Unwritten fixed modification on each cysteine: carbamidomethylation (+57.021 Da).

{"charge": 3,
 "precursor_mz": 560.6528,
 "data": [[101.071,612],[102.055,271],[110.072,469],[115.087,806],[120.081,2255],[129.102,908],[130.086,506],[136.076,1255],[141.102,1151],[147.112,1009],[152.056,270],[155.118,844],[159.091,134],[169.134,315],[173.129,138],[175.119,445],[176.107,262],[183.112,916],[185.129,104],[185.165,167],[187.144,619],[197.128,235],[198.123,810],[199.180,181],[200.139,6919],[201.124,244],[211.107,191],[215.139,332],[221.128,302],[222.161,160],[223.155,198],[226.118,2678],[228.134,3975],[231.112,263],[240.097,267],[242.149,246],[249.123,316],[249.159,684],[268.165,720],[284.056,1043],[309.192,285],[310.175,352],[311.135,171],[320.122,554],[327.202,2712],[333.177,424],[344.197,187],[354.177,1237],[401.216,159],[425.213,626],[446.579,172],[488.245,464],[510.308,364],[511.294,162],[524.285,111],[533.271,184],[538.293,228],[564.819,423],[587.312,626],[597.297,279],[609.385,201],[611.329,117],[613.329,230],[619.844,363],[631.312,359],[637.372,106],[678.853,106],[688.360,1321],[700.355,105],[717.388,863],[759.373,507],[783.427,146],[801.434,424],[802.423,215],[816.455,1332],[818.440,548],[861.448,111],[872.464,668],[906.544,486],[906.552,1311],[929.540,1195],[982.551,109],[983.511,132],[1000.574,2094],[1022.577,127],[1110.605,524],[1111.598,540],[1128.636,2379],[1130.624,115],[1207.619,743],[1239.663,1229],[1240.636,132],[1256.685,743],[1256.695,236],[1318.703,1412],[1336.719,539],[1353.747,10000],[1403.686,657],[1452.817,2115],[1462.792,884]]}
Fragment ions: 147.112 = y1, 333.177 = y3, 717.388 = y6, 816.455 = y7, 929.540 = y8, 1000.574 = y9, 1128.636 = y10, 564.819 = y10^2, 1256.695 = y11, 1353.747 = y12, 1452.817 = y13, 228.134 = b2, 327.202 = b3, 129.102 = y1-18, 130.086 = y1-17, 700.355 = y6-17, 1239.663 = y11-17, 619.844 = y11-18^2, 1336.719 = y12-17, 211.107 = b2-17, 309.192 = b3-18, 310.175 = b3-17, 200.139 = a2, 169.134 = int VP-28, 185.129 = int AL, 197.128 = int VP, 198.123 = int PQ-28, 226.118 = int PQ, 354.177 = int PQQ, 425.213 = int PQQA, 101.071 = immonium Q, 102.055 = immonium E
Candidate peptides:
* NLVPQQALVIRDGEK (prob. 99%)
Calculated monoisotopic mass: 1678.9366 Da
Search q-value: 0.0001
Organism: Danio rerio
Observed mass: 1678.937 Da
Residues the ladder does not order: N1-L2, I10-D12, G13-E14

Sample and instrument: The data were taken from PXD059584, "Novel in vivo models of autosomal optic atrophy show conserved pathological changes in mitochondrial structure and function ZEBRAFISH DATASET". The sample was prepared from Danio rerio. Experimental condition: material: larval heads. Digestion enzyme: trypsin. Acquisition instrument: Q Exactive. Processing: isotope clusters collapsed and converted to charge 1; other peaks left as measured.